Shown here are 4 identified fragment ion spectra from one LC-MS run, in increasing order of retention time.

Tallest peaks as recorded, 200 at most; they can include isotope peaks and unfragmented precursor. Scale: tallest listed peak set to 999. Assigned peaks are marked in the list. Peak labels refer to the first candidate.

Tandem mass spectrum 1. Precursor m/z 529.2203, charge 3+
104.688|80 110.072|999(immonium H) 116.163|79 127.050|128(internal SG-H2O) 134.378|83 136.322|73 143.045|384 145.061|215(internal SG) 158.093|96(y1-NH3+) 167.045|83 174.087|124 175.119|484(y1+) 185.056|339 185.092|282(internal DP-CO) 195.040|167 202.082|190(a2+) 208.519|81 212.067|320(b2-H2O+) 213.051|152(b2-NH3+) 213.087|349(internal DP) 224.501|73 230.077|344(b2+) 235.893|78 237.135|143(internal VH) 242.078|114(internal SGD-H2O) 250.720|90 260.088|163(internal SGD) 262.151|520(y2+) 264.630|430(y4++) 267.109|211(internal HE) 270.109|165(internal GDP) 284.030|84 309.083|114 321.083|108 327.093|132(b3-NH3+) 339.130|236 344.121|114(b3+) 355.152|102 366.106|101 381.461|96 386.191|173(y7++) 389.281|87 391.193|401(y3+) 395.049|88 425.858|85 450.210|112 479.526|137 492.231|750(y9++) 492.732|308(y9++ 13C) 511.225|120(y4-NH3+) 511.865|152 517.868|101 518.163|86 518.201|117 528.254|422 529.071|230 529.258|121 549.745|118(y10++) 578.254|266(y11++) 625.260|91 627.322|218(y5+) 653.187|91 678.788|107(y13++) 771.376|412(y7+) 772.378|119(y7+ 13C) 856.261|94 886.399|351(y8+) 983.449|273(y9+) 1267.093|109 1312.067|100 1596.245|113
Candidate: DNNSGDPDGSVHESR
Assignment confidence: very high, 99%
Modified residues: none
Intensity explained: 65%
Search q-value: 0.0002
Measured neutral mass: 1584.639 Da
Residues the ladder does not order: D1-N2, G9-S10

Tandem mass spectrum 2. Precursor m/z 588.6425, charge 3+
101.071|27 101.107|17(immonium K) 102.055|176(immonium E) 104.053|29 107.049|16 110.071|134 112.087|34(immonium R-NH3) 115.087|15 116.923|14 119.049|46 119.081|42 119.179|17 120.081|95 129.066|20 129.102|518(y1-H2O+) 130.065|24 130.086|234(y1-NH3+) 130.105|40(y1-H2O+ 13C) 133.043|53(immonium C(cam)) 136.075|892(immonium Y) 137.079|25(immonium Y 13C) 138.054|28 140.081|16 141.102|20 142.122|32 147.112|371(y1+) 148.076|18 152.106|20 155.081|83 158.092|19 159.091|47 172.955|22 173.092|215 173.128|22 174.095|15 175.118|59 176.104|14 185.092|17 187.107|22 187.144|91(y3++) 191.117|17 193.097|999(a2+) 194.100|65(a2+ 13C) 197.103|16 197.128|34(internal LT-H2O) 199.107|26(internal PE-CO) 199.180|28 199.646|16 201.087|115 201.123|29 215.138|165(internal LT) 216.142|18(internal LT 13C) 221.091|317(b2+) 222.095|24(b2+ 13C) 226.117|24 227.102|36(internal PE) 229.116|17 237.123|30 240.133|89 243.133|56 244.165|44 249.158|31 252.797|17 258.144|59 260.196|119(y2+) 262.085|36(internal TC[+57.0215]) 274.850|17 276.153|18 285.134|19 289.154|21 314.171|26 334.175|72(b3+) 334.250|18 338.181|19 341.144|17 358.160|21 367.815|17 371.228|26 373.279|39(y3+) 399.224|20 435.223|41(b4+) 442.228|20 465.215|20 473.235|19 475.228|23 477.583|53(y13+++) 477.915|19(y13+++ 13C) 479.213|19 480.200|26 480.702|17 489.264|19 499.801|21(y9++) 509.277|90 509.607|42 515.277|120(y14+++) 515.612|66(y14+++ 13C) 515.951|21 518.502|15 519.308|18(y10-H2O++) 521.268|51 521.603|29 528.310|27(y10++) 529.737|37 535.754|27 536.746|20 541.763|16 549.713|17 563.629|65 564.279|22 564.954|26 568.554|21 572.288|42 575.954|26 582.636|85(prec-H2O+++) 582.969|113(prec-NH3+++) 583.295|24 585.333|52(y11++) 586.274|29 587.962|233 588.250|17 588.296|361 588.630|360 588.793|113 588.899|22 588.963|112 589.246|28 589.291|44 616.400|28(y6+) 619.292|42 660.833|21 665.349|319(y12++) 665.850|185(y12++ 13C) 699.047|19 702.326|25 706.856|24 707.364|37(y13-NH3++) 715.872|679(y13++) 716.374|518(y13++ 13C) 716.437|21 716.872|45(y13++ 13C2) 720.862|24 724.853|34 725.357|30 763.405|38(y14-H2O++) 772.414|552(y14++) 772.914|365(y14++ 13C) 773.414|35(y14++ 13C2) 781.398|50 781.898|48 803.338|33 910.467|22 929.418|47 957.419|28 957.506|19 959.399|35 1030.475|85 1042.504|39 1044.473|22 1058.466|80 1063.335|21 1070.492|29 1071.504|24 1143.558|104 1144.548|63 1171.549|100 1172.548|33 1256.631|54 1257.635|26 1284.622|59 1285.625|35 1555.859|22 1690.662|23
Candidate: GYLTC[+57.0215]NGRPESGVLIK
Assignment confidence: very high, 99%
Modified residues: carbamidomethylation on C5
Intensity explained: 59%
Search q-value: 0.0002
Measured neutral mass: 1762.906 Da
Residues the ladder does not order: G1-Y2, R8-E10, S11-V13

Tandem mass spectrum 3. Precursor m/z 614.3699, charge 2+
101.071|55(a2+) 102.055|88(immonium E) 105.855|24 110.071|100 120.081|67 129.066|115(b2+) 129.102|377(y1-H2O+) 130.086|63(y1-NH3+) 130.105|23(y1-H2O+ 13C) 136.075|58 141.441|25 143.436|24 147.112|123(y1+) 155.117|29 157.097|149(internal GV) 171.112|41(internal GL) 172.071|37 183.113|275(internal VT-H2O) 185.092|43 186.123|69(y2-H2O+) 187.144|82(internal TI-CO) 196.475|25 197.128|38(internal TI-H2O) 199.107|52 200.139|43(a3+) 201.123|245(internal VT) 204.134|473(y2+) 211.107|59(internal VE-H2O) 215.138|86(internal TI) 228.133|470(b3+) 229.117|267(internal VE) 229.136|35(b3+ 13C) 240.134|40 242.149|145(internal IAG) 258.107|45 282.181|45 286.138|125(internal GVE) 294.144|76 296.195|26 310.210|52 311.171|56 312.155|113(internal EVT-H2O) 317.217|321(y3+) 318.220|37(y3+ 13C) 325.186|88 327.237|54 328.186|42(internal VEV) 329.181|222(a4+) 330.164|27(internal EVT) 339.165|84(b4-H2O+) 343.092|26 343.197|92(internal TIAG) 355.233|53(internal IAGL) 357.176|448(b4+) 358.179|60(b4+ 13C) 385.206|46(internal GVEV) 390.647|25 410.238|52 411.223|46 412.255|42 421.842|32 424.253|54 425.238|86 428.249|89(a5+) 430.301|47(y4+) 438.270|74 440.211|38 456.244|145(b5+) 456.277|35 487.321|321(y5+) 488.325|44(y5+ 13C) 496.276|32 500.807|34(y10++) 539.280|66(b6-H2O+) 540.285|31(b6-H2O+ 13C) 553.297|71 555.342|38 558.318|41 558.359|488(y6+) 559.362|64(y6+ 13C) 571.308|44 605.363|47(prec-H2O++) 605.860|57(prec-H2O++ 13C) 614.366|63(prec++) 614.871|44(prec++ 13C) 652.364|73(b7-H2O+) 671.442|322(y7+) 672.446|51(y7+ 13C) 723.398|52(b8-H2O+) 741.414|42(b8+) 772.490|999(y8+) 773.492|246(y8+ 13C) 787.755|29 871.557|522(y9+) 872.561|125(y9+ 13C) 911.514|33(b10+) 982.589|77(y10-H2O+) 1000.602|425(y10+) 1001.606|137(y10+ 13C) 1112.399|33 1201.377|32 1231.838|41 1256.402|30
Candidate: AGVEVTIAGLLGK
Assignment confidence: very high, 99%
Modified residues: none
Intensity explained: 84%
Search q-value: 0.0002
Measured neutral mass: 1226.725 Da
Residues the ladder does not order: A1-G2

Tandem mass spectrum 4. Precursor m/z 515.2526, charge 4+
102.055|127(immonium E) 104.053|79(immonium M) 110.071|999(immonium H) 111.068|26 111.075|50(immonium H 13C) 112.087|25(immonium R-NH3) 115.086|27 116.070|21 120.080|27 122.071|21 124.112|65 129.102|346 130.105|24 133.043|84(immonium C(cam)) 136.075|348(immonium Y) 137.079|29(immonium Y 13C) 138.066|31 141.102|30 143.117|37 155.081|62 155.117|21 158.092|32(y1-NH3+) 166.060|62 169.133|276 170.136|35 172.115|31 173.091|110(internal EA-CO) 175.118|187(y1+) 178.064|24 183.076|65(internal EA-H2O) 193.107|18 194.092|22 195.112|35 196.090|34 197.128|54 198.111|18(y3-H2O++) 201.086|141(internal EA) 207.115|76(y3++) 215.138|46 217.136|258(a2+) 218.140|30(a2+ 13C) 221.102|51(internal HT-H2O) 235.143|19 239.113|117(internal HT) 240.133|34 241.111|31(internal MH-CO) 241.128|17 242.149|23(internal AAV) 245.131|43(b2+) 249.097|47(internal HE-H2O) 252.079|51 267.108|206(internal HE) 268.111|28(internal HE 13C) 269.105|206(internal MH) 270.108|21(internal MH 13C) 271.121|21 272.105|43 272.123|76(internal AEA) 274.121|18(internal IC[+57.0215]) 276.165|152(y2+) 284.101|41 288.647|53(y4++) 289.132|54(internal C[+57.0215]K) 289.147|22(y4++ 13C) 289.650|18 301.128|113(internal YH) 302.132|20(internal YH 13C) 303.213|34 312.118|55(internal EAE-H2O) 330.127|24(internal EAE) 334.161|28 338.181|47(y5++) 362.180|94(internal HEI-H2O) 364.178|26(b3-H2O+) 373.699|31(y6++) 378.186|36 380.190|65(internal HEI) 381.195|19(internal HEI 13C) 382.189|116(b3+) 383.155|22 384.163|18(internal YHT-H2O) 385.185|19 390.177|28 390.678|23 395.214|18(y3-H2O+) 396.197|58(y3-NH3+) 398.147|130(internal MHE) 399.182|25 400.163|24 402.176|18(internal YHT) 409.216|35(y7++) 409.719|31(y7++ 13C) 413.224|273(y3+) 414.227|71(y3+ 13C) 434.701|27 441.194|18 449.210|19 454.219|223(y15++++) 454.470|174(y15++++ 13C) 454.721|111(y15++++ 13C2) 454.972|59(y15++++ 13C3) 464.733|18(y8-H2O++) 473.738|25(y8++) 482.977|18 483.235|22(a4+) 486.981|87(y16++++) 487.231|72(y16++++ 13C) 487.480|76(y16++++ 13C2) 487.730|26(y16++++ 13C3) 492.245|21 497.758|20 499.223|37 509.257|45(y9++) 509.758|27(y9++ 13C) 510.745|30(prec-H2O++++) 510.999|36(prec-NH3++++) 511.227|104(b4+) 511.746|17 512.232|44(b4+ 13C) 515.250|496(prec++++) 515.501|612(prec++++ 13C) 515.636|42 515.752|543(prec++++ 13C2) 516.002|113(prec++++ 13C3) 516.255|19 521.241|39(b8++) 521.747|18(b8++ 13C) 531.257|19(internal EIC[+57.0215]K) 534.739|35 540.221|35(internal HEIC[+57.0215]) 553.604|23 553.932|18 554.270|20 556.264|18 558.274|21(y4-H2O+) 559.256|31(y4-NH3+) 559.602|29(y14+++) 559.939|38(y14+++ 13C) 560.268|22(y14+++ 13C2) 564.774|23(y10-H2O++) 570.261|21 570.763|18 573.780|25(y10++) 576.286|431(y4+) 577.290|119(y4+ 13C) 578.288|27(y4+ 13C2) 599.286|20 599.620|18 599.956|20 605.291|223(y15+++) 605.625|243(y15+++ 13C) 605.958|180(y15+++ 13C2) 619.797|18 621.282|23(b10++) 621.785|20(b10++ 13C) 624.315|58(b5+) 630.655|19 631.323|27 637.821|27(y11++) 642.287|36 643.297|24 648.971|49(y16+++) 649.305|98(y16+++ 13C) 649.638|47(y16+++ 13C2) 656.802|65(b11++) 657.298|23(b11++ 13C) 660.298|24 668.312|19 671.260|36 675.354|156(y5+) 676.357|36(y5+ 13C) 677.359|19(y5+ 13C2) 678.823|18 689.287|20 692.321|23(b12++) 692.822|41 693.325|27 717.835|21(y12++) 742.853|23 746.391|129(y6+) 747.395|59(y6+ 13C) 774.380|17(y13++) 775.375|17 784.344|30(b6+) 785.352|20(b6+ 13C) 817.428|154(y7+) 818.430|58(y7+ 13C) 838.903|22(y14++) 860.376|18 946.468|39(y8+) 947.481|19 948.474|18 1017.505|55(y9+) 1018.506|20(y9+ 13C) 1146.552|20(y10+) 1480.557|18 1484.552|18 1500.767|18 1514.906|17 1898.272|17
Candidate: IMHEIC[+57.0215]KEAEAAVYHTR
Assignment confidence: very high, 99%
Modified residues: carbamidomethylation on C6
Intensity explained: 79%
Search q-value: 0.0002
Measured neutral mass: 2056.981 Da
Residues the ladder does not order: none

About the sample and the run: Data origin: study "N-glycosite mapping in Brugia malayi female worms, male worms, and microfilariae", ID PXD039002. This one is from Brugia malayi. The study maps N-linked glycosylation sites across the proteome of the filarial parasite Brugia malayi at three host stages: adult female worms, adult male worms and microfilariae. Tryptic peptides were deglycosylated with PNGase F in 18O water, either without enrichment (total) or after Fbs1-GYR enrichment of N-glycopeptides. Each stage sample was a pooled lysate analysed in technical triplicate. Conditions of this sample: material: whole worms; time: adult male; treatment: PNGase F deglycosylation in 18O water; extract: total tryptic peptides (no enrichment). The protease here was trypsin. Instrument used: Q Exactive.